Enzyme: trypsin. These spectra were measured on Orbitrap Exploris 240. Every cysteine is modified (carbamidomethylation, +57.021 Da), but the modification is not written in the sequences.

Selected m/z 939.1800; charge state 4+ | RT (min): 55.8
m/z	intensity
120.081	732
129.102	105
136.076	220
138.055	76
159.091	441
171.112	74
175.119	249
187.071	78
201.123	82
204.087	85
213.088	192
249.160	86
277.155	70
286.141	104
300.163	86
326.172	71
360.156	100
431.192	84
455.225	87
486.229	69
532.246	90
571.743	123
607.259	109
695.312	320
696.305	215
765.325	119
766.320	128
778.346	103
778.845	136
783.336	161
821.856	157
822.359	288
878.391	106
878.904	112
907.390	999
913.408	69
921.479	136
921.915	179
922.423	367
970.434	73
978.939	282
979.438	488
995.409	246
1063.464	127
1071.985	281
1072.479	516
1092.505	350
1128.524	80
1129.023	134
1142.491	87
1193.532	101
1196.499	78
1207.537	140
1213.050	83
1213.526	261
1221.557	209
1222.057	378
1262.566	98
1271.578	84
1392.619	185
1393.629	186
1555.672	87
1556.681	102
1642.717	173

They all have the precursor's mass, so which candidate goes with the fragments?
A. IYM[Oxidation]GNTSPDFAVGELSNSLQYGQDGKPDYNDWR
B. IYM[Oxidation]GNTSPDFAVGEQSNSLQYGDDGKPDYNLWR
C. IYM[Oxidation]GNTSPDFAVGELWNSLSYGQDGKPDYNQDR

C, which is IYM[Oxidation]GNTSPDFAVGELWNSLSYGQDGKPDYNQDR.

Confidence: very high
What each peak is: 175.119 [y1+], 532.246 [y4+], 695.312 [y5+], 907.390 [y7+], 1092.505 [y9+], 1207.537 [y10+], 1392.619 [y12+], 1555.672 [y13+], 778.346 [y13++], 1642.717 [y14+], 821.856 [y14++], 878.391 [y15++], 921.915 [y16++], 978.939 [y17++], 1071.985 [y18++], 1128.524 [y19++], 1221.557 [y21++], 277.155 [b2+], 696.305 [b6+], 783.336 [b7+], 995.409 [b9+], 1142.491 [b10+], 1213.526 [b11+], 913.408 [y16-NH3++], 970.434 [y17-NH3++], 1063.464 [y18-NH3++], 1213.050 [y21-NH3++], 1262.566 [y22-NH3++], 765.325 [b7-H2O+], 766.320 [b7-NH3+], 1196.499 [b11-NH3+], 249.160 [a2+], 171.112 [AV internal], 187.071 [GE internal], 201.123 [SL internal], 213.088 [PD internal], 286.141 [TSP internal], 360.156 [PDF internal], 431.192 [PDFA internal], 120.081 [imm F], 136.076 [imm Y], 159.091 [imm W], 778.845 [y13++ 13C], 822.359 [y14++ 13C], 922.423 [y16++ 13C], 979.438 [y17++ 13C], 1072.479 [y18++ 13C], 1129.023 [y19++ 13C], 1222.057 [y21++ 13C], 1393.629 [y12+ 13C], 1556.681 [y13+ 13C]